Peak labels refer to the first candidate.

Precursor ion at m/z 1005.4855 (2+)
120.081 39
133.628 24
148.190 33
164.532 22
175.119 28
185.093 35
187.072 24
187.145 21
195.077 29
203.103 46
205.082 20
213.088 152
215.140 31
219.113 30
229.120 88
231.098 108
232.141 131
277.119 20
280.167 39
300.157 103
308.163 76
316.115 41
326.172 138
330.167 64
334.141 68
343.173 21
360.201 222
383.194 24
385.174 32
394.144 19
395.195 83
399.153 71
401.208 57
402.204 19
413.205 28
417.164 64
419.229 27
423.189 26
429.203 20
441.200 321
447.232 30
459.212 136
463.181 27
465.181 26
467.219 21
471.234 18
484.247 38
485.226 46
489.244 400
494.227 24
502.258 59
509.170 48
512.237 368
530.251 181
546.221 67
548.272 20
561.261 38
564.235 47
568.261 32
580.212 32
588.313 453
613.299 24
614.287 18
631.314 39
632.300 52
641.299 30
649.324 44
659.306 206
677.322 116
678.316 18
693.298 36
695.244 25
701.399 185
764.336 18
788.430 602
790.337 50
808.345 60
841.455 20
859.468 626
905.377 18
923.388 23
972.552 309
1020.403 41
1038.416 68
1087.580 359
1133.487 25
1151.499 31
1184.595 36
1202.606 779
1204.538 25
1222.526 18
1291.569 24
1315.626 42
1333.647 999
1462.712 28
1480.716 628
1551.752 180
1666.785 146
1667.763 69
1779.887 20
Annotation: y1 (175.119), y2 (232.141), y3 (360.201), y4 (489.244), y5 (588.313), y6 (701.399), y7 (788.430), y8 (859.468), y9 (972.552), y10 (1087.580), y11 (1202.606), y12 (1333.647), y13 (1480.716), y14 (1551.752), y15 (1666.785), b2 (231.098), b4 (459.212), b5 (530.251), b6 (677.322), b8 (923.388), b9 (1038.416), b10 (1151.499), b11 (1222.526), y3-NH3 (343.173), y4-H2O (471.234), y8-H2O (841.455), y11-H2O (1184.595), y12-H2O (1315.626), y13-H2O (1462.712), b2-H2O (213.088), b3-H2O (326.172), b4-H2O (441.200), b5-H2O (512.237), b6-H2O (659.306), b8-H2O (905.377), b9-H2O (1020.403), b10-H2O (1133.487), a2 (203.103), a6 (649.324), int(DA) (187.072), int(TL-CO) (187.145), int(TL) (215.140), int(AF) (219.113), int(LD) (229.120), int(LDA) (300.157), int(TLD) (330.167), int(DAF) (334.141), int(FMD) (394.144), int(TLDA) (401.208), int(DAFM) (465.181), int(FMDD) (509.170), Imm-F (120.081)
Possible identities:
#1 ETLDAFMDDLASIVEQGR (very strong, 99%)
Molecular formula: C85H136N22O32S
Mass error: +7.6 ppm
Explained intensity: 84%
Bonds covered: 16 of 17
Source protein: glycine dehydrogenase (aminomethyl-transferring) (gcvPB, Q72C60)
Location: 431-448
Species: Nitratidesulfovibrio vulgaris
Precursor neutral mass: 2008.956 Da
Order not fixed by the main ion series: E1-T2

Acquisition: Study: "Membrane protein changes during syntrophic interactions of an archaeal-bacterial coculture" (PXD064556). Organisms in this study: Nitratidesulfovibrio vulgaris str. Hildenborough and Methanococcus maripaludis S2. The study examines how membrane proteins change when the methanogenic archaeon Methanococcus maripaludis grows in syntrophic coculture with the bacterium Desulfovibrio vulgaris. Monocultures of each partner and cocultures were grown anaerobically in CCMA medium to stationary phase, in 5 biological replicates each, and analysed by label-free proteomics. Recorded for this sample: material: whole cells; medium: CCMA medium, anaerobic, 37 °C; time: stationary phase. Protease used: trypsin. Instrument: Orbitrap Exploris 480, HCD.